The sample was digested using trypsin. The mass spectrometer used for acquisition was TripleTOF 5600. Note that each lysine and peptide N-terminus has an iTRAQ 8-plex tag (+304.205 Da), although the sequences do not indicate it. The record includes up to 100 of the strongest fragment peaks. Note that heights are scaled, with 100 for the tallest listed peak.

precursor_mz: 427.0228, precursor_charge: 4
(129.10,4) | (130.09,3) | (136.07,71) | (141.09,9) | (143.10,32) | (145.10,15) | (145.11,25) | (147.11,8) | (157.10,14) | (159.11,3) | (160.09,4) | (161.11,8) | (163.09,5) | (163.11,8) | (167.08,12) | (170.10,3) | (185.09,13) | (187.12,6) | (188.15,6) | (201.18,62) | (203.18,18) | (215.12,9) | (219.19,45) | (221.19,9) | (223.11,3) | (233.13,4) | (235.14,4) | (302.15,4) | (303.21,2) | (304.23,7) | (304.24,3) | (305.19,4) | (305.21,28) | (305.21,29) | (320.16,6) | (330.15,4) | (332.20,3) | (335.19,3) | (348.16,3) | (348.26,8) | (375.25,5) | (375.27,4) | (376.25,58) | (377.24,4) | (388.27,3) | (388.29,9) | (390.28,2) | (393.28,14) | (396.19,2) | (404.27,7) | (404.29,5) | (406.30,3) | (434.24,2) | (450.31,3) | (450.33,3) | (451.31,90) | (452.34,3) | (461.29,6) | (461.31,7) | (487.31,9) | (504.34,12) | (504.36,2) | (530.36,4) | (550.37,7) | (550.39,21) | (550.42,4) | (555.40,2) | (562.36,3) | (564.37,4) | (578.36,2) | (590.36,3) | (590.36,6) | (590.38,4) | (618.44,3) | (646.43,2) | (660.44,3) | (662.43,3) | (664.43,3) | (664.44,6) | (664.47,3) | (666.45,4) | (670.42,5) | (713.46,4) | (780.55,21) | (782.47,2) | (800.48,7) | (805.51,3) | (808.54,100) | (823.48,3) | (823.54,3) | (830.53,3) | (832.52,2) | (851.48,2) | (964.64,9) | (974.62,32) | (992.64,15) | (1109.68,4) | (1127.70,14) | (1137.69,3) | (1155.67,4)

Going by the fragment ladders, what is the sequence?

The neutral mass of the precursor (m/z 427.0228, 4+) is 1704.062 Da.

y ions, from the C-terminus, starting at water plus a proton (19.018):
y1 451.31: +432.29 = K(+304.21)
y2 550.39: +99.08 = V
y3 713.46: +163.07 = Y
y4 800.48: +87.02 = S
Last y -> MH+ (whole peptide): 904.59 = a gap of unknown composition

The b series goes from the N-terminus, and its starting value is a proton (1.007):
b1 376.25: +375.24 = A with the terminal +304.21
b2 808.54: +432.29 = K(+304.21)
b4 992.64: +184.10 = a gap, perhaps P + S
The last b ion falls 694.42 short of MH+ minus water, which corresponds to a gap of unknown composition

b 808.54 plus y 800.48 differs from the neutral mass plus two protons by 97.06 = P

The peptide comes out as AKPSYVK, calculated mass 1704.070 Da.

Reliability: confident, 99%
Assigned peaks:
mz,ion
136.07,imm Y
157.10,internal-PS-CO
167.08,internal-PS-H2O
185.09,internal-PS
348.26,a1
376.25,b1
451.31,y1
530.36,internal-KP
550.39,y2
578.36,b5++
713.46,y3
780.55,a2
782.47,y4-H2O
800.48,y4
808.54,b2
964.64,a4
974.62,b4-H2O
992.64,b4
1137.69,b5-H2O